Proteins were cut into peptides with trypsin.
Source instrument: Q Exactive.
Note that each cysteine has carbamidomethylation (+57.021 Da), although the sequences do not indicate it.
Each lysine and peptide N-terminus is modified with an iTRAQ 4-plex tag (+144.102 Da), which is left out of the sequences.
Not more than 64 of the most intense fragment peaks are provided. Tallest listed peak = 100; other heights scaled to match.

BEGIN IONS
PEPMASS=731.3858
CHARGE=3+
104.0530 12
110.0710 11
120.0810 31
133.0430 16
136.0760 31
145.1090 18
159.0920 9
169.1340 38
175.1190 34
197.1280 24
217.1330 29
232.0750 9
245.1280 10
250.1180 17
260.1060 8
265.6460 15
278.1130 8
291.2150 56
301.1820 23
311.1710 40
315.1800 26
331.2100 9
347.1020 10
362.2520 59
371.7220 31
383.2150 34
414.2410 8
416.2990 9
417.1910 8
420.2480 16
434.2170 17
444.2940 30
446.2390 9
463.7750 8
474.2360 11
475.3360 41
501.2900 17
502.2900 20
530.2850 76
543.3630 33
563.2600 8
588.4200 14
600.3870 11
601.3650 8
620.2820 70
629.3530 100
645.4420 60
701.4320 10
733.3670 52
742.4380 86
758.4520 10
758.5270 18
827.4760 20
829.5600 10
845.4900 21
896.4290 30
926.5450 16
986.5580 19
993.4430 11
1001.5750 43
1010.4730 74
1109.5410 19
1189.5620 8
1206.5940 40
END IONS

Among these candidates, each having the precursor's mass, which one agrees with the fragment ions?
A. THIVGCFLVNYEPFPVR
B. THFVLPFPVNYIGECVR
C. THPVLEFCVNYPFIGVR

B: THFVLPFPVNYIGECVR. Matches among the b and y ions: 2 for A, 18 for B and 4 for C.

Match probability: 99%
Interpreted peaks: 110.0710 = immonium H; 120.0810 = immonium F; 133.0430 = immonium C(cam); 136.0760 = immonium Y; 145.1090 = intact tag; 169.1340 = internal-PV-CO; 175.1190 = y1; 197.1280 = internal-PV; 217.1330 = internal-PF-CO; 245.1280 = internal-PF; 250.1180 = internal-NY-CO; 260.1060 = internal-CV; 265.6460 = b3²⁺; 278.1130 = internal-NY; 311.1710 = internal-PVN; 315.1800 = b4²⁺; 347.1020 = internal-GEC; 371.7220 = b5²⁺; 383.2150 = b2; 417.1910 = y3-NH3; 420.2480 = b6²⁺; 434.2170 = y3; 474.2360 = internal-PVNY; 502.2900 = a3; 530.2850 = b3; 563.2600 = y4; 620.2820 = y5; 629.3530 = b4; 733.3670 = y6; 742.4380 = b5; 896.4290 = y7; 986.5580 = b7; 993.4430 = y8-NH3; 1010.4730 = y8; 1109.5410 = y9; 1189.5620 = y10-NH3; 1206.5940 = y10